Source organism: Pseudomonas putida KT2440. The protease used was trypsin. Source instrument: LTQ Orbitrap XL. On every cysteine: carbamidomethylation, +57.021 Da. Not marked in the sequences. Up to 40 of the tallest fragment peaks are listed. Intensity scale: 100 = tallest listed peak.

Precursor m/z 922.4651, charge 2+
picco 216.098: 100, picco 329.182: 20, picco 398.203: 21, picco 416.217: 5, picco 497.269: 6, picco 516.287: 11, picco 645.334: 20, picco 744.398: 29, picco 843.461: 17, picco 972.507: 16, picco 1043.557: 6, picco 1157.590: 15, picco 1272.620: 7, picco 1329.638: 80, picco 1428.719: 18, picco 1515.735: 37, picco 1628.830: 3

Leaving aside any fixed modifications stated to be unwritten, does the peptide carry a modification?
No.

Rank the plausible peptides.
SQISVGDNAEVVENNLR (prob. 90%)

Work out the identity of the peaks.
216.098 (b_2) | 1329.638 (y_12) | 1515.735 (y_14) | 744.398 (y_6) | 398.203 (b_4-H2O) | 645.334 (y_5) | 329.182 (b_3) | 1428.719 (y_13) | 843.461 (y_7) | 972.507 (y_8) | 1157.590 (y_10) | 516.287 (y_4) | 1272.620 (y_11) | 1043.557 (y_9) | 497.269 (b_5-H2O) | 416.217 (b_4) | 1628.830 (y_15)

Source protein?
Glucans biosynthesis protein G (opgG, Q88D03), residues 442 to 458.

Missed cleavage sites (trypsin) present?
Zero missed sites.